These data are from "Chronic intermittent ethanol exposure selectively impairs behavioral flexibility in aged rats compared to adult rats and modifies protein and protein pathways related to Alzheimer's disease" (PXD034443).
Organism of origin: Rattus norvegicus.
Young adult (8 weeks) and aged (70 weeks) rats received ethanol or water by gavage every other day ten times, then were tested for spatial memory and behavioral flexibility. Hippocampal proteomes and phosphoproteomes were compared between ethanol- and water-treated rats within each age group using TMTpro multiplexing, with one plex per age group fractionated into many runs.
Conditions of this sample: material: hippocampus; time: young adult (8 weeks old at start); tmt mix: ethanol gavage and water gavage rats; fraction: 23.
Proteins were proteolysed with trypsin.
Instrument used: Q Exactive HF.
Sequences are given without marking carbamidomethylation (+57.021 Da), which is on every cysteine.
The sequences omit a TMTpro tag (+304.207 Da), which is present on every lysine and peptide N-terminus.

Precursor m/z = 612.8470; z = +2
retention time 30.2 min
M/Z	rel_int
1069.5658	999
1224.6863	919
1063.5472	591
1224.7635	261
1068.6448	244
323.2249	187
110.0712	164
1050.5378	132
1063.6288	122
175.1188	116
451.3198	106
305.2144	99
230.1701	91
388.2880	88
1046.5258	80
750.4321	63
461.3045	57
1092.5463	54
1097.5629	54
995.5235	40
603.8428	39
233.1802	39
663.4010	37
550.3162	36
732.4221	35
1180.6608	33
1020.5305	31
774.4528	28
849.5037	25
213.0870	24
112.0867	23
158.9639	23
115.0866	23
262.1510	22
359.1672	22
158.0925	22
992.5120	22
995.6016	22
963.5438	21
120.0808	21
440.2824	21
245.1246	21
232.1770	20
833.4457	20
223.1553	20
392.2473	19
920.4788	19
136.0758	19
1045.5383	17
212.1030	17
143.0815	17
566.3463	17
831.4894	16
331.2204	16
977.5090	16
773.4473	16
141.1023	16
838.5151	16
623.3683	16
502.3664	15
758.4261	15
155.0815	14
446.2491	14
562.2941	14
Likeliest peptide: SGTISVNSR 90%
PTMs: only the fixed ones
Chemical formula: C44[13C]7H90N14[15N]2O18
Share of listed intensity explained: 29%
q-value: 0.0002
Interpreted peaks:
- 1224.6863: precursor
- 175.1188: y1
- 305.2144: tag ion
- 750.4321: b5
- 603.8428: precursor-H2O²⁺
- 663.4010: b4
- 550.3162: b3
- 732.4221: b5-H2O
- 849.5037: b6
- 112.0867: imm R-NH3
- 262.1510: y2
- 359.1672: y3-NH3
- 158.0925: y1-NH3
- 963.5438: b7
- 245.1246: y2-NH3
- 833.4457: y8
- 392.2473: b1
- 831.4894: b6-H2O
- 562.2941: y5